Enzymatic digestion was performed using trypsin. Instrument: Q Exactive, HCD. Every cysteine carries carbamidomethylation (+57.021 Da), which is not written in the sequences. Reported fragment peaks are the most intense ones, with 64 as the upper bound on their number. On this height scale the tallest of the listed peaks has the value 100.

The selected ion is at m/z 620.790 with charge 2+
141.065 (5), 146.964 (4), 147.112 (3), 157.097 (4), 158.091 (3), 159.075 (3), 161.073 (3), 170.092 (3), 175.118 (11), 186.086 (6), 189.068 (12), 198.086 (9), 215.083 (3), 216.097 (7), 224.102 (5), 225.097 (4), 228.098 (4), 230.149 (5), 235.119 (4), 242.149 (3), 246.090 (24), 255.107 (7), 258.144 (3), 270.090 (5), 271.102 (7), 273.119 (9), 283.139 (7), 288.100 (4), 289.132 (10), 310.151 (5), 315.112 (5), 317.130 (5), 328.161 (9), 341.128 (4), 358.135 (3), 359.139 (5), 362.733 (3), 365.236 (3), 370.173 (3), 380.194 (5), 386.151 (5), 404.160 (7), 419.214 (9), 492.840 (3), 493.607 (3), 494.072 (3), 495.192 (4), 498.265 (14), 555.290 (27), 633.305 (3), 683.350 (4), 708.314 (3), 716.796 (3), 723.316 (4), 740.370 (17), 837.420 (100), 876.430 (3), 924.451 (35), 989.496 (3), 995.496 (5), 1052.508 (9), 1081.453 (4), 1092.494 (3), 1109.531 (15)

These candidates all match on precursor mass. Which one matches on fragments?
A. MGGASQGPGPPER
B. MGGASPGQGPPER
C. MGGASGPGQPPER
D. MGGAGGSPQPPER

Candidate B: MGGASPGQGPPER. Looking at matched b and y ions, we get 13 for A, 15 for B, 13 for C and 9 for D.

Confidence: near certain, 99%
Matched peaks:
141.07  int(AS-H2O)
158.09  y1-NH3
159.08  int(AS)
161.07  a2
175.12  y1
186.09  int(GQ)
189.07  b2
198.09  int(GAS-H2O)
216.10  int(GAS)
246.09  b3
273.12  int(GGAS)
283.14  int(PGQ)
289.13  a4
317.13  b4
370.17  int(SPGQ)
380.19  int(QGPP)
386.15  b5-H2O
404.16  b5
419.21  y8++
498.27  y4
555.29  y5
683.35  y6
740.37  y7
837.42  y8
924.45  y9
995.50  y10
1052.51  y11
1092.49  y12-NH3
1109.53  y12